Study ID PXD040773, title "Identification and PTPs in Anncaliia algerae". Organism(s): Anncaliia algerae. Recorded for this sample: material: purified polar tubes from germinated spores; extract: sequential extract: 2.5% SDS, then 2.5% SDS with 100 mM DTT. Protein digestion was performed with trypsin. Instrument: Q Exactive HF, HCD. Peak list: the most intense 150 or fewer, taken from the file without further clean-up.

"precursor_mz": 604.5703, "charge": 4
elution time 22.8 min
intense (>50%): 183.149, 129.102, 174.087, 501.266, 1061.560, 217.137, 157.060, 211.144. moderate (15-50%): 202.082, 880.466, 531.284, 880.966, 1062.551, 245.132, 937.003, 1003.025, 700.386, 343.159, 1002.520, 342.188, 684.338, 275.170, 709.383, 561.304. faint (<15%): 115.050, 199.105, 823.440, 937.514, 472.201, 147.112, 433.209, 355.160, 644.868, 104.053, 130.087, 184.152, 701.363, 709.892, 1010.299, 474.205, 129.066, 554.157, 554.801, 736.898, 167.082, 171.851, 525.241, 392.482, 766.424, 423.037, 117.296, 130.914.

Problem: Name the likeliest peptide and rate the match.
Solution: NSPIMINDLEVKPTYAKPEQK
Certainty: 0.99

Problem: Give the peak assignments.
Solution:
104.05  M immonium
129.10  y1-H2O
130.09  y1-NH3
147.11  y1
174.09  a2
183.15  int(PI-CO)
184.15  int(PI-CO) M+1
199.11  int(PT)
202.08  b2
211.14  int(PI)
217.14  int(IM-CO)
245.13  int(IM)
275.17  y2
342.19  y6-NH3++
343.16  int(IND)
355.16  int(PEQ)
433.21  int(PTYA)
472.20  int(NDLE)
501.27  y4
525.24  b5-H2O
531.28  y9++
561.30  int(PTYAK)
644.87  y11++
684.34  int(PIMIND)
700.39  y6
709.38  y12++
709.89  y12++ M+1
823.44  y14++
880.47  y15++
880.97  y15++ M+1
937.00  y16++
1002.52  y17++
1003.03  y17++ M+1
1061.56  y9
1062.55  b19-NH3++